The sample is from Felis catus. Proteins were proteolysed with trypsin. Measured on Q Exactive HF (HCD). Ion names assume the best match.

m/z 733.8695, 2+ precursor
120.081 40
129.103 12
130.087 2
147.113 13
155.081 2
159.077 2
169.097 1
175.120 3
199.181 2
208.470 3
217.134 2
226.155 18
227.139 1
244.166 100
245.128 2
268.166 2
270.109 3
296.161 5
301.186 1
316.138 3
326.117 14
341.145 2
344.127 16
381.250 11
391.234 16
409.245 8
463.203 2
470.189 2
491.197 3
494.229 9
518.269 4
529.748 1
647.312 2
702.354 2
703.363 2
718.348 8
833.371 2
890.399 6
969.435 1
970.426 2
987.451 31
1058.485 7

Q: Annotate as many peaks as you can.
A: 175.120 -> y1 +R | 518.269 -> y4 +SQQ | 647.312 -> y5 +E | 718.348 -> y6 +A | 833.371 -> y7 +D | 890.399 -> y8 +G | 987.451 -> y9 +P | 494.229 -> y9 2+ | 1058.485 -> y10 +A | 529.748 -> y10 2+ | 296.161 -> b3 +(pyro)-QAL | 409.245 -> b4 +I | 969.435 -> y9-H2O | 970.426 -> y9-NH3 | 391.234 -> b4-H2O | 155.081 -> a2 | 268.166 -> a3 | 381.250 -> a4 | 270.109 -> int. PGD | 341.145 -> int. APGD | 470.189 -> int. PGDAE

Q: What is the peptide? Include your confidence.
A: (pyro)-QALIAPGDAESQQR [almost certain, 99%]

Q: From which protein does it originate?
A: Talin 2 (TLN2, A0ABI7ZL41), residues 1173 to 1186.

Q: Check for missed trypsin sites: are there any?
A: Zero.

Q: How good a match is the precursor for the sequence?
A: Calculation gives m/z 733.8653, hence an error of +5.7 ppm.